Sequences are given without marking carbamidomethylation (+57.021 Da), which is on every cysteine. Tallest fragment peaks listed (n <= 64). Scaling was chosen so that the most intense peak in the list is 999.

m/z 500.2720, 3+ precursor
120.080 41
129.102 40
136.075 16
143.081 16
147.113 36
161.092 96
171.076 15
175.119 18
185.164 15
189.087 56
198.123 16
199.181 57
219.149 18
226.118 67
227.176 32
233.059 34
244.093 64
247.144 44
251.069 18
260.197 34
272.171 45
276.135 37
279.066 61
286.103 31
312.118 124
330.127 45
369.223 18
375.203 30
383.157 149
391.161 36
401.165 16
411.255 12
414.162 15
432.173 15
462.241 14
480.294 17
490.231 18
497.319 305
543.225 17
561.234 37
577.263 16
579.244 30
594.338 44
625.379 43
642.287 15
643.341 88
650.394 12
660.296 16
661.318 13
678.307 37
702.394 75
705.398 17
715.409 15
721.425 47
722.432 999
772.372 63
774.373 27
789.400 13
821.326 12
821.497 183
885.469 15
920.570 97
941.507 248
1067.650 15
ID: TSDGAFVVPQPPRK, probability 0.99
Molecular formula: C67H107N19O20
Matched intensity: 63%
Bond coverage: 8 of 13
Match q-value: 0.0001
Neutral mass: 1497.794 Da
Order not fixed by the main ion series: T1-S2, D3-A5, P11-R13
Ion assignments:
120.080 41 immonium F
129.102 40 y1-18
136.075 16 unassigned
143.081 16 unassigned
147.113 36 y1
161.092 96 a2
171.076 15 b2-18
175.119 18 unassigned
185.164 15 unassigned
189.087 56 b2
198.123 16 internal PQ-28
199.181 57 unassigned
219.149 18 internal FV-28
226.118 67 internal PQ
227.176 32 unassigned
233.059 34 unassigned
244.093 64 internal DGA
247.144 44 internal FV
251.069 18 unassigned
260.197 34 unassigned
272.171 45 unassigned
276.135 37 internal GAF
279.066 61 unassigned
286.103 31 b3-18
312.118 124 unassigned
330.127 45 unassigned
369.223 18 unassigned
375.203 30 internal GAFV
383.157 149 unassigned
391.161 36 internal DGAF
401.165 16 unassigned
411.255 12 y7^2
414.162 15 b5-18
432.173 15 b5
462.241 14 unassigned
480.294 17 y4-17
490.231 18 unassigned
497.319 305 y4
543.225 17 unassigned
561.234 37 b6-18
577.263 16 unassigned
579.244 30 b6
594.338 44 unassigned
625.379 43 y5
642.287 15 unassigned
643.341 88 unassigned
650.394 12 unassigned
660.296 16 b7-18
661.318 13 unassigned
678.307 37 b7
702.394 75 unassigned
705.398 17 y6-17
715.409 15 unassigned
721.425 47 unassigned
722.432 999 y6
772.372 63 unassigned
774.373 27 unassigned
789.400 13 unassigned
821.326 12 unassigned
821.497 183 y7
885.469 15 unassigned
920.570 97 y8
941.507 248 unassigned
1067.650 15 y9

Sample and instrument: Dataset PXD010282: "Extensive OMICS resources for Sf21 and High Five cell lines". The study's record names Spodoptera frugiperda and Trichoplusia ni. Sample conditions: strain: High Five; material: cells; extract: tryptic peptides, high pH reversed-phase prefractionated; method: MaxQuant Andromeda peak list, HCD FTMS. The digesting enzyme was trypsin. These are deconvoluted peaks, so an ion of higher charge, the precursor included, can appear at its 1+ m/z.